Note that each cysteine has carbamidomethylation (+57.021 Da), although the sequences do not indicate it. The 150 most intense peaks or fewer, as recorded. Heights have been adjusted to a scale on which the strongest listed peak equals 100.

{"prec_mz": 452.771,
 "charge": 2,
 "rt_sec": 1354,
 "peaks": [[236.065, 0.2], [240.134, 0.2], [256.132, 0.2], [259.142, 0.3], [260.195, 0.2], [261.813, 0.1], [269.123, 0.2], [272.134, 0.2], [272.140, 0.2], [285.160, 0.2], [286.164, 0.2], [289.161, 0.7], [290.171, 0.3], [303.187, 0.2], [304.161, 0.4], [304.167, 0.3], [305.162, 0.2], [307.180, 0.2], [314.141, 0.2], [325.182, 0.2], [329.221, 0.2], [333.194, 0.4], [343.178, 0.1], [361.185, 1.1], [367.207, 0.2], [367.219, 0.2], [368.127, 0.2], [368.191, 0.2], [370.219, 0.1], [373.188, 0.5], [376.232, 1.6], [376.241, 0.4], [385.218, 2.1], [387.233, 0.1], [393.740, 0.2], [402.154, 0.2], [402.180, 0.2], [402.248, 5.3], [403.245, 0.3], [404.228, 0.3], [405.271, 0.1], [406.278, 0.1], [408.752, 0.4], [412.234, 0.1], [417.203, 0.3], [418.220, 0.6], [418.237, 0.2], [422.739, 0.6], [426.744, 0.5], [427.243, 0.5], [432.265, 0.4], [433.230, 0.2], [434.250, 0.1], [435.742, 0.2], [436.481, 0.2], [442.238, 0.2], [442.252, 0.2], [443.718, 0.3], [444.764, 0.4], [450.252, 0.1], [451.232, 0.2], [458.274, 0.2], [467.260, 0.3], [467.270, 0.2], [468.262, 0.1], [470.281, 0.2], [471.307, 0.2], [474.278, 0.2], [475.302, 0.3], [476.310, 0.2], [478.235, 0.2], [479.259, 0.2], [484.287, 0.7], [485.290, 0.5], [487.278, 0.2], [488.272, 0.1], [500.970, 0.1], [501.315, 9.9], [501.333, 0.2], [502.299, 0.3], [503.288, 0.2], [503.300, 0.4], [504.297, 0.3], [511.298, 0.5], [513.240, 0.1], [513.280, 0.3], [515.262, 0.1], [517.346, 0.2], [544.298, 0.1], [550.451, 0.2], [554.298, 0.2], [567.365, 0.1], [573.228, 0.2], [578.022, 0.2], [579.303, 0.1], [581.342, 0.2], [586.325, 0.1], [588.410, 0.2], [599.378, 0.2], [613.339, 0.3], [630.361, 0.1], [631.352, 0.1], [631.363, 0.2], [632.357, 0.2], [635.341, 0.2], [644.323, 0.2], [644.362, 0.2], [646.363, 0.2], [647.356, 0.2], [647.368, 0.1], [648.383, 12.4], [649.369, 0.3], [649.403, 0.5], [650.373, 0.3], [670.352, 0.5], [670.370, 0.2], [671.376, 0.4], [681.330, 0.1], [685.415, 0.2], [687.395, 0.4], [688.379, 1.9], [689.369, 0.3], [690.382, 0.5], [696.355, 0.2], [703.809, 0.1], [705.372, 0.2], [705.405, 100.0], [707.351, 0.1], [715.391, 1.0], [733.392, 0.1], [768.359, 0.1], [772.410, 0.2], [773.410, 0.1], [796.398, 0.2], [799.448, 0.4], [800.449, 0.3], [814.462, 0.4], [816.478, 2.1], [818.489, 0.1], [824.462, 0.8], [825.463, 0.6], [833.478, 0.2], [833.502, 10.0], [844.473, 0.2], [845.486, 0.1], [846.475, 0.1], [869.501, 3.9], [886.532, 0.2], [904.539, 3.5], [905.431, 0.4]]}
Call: AKGFVLNR, probability 99%
Monoisotopic mass: 903.5290 Da | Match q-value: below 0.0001 | Precursor neutral mass: 903.527 Da | Stretches of unproven order: N7-R8
Peak annotations: 289.161 y(2), 402.248 y(3), 501.315 y(4), 648.383 y(5), 705.405 y(6), 833.502 y(7), 404.228 b(4), 503.300 b(5), 272.134 y(2)-NH3, 385.218 y(3)-NH3, 484.287 y(4)-NH3, 631.363 y(5)-NH3, 688.379 y(6)-NH3, 816.478 y(7)-NH3, 240.134 b(3)-NH3, 376.232 a(4), 475.302 a(5), 904.539 parent, 304.167 internal GFV, 333.194 internal KGF, 432.265 internal KGFV, 476.310 a(5) iso1, 485.290 y(4)-NH3 iso1

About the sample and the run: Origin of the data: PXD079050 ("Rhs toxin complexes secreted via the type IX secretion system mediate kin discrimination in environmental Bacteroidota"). The sample is from Chryseobacterium nematophagum. The sample: material: culture supernatant (secreted proteins); genotype: wild type; time: overnight culture; extract: TCA precipitation. The proteins had been digested by trypsin. Instrument for these spectra: timsTOF HT.